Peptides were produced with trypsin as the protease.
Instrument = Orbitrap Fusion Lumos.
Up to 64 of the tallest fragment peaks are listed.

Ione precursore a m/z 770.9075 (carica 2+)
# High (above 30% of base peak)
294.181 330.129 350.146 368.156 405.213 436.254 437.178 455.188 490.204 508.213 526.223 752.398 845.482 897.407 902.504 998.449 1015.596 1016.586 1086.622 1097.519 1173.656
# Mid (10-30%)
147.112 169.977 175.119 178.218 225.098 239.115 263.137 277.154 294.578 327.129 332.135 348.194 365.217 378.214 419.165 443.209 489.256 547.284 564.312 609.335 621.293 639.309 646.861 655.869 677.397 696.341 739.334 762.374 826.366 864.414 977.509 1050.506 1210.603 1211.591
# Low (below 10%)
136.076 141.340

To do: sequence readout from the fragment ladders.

Precursor (2+) at m/z 770.9075: neutral mass 1539.800 Da.

With water plus a proton (19.018) as the starting point, the y ladder from the C-terminus reads:
y1 147.112: +128.094 = K
y2 294.181: +147.069 = F
y3 365.217: +71.036 = A
y4 436.254: +71.037 = A
y5 564.312: +128.058 = Q
y6 677.397: +113.085 = L/I
y8 845.482: +168.085 = a gap (could be A + P, in either order)
y9 902.504: +57.022 = G
y10 1015.596: +113.092 = L/I
y11 1086.622: +71.026 = A
y12 1173.656: +87.034 = S
MH+ exceeds the last y ion by 367.15, corresponding to an unread stretch

b series read N-terminus first; origin at a proton (1.007):
b ion 368.156: +367.149 = an unread stretch
b ion 455.188: +87.032 = S
b ion 526.223: +71.035 = A
b ion 639.309: +113.086 = L/I
b ion 864.414: +225.105 = a gap (could be P + Q, in either order)
b ion 977.509: +113.095 = L/I

Combined: <367.149>SALG<168.085>LQAAFK. These steps give only the mass of each gap. L is written for L/I.

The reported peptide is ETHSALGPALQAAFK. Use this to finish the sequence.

- ETH: calculated 367.149, observed 367.149
- PA: calculated 168.090, observed 168.085
The peptide's calculated mass is 1539.805 Da.

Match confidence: 99%
Labelled peaks: y1 147.11, int. HS 225.10, int. TH 239.12, y2-17 277.15, y2 294.18, y3-17 348.19, b3-18 350.15, y3 365.22, b3 368.16, y4 436.25, b4-18 437.18, b4 455.19, b10(2+) 489.26, b5-18 508.21, b5 526.22, y5-17 547.28, y5 564.31, b6-18 621.29, b6 639.31, y13-18(2+) 646.86, y13(2+) 655.87, y6 677.40, y8 845.48, b9 864.41, y9 902.50, b10 977.51, y10 1015.60, y11 1086.62, y12 1173.66
Probably mixed in: DDVIVTASNFSSER (2+, m/z 770.37): y1 175.12, b3 330.13, b4 443.21, y6 739.33, y7 826.37, y8 897.41, y9 998.45, y10 1097.52, y11 1210.60